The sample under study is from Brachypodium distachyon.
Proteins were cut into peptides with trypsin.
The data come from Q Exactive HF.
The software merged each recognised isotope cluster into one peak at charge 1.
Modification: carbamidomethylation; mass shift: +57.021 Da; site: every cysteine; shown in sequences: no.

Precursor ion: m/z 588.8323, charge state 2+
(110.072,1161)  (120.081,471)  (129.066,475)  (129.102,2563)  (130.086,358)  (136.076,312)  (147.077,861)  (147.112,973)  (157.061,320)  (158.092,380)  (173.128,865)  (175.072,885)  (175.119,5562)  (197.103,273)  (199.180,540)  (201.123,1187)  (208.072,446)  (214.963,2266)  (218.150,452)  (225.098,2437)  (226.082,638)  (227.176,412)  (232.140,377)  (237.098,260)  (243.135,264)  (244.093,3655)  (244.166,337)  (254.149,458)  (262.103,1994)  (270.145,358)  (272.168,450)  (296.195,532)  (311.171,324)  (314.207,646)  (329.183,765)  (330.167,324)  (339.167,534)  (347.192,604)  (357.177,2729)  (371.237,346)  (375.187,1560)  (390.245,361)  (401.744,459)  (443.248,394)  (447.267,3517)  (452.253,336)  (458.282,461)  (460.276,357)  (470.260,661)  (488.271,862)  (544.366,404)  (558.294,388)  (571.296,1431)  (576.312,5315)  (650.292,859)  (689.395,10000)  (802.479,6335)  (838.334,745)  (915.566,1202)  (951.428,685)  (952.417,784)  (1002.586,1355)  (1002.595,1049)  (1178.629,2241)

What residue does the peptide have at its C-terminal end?
That is arginine (R).

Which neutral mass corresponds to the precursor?
It comes to 1175.650 Da, via (m/z − 1.00728) × 2.

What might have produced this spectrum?
- SSSLLLEGSKR (99%)

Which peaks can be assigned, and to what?
a2 (147.077) | b2-H2O (157.061) | y1-NH3 (158.092) | int(SL-CO) (173.128) | b2 (175.072) | y1 (175.119) | int(LL-CO) (199.180) | int(SL) (201.123) | int(LL) (227.176) | int(LE) (243.135) | b3-H2O (244.093) | b3 (262.103) | int(SLL-H2O) (296.195) | int(SLL) (314.207) | a4 (347.192) | b4-H2O (357.177) | b4 (375.187) | y3 (390.245) | y7^2 (401.744) | y4 (447.267) | y8^2 (458.282) | a5 (460.276) | b5-H2O (470.260) | b5 (488.271) | y5-H2O (558.294) | y5 (576.312) | y6 (689.395) | y7 (802.479) | y8 (915.566) | y9 (1002.595)

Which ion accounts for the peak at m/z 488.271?
Assignment for m/z 488.271: b5, i.e. the first 5 residues (SSSLL), charge 1+.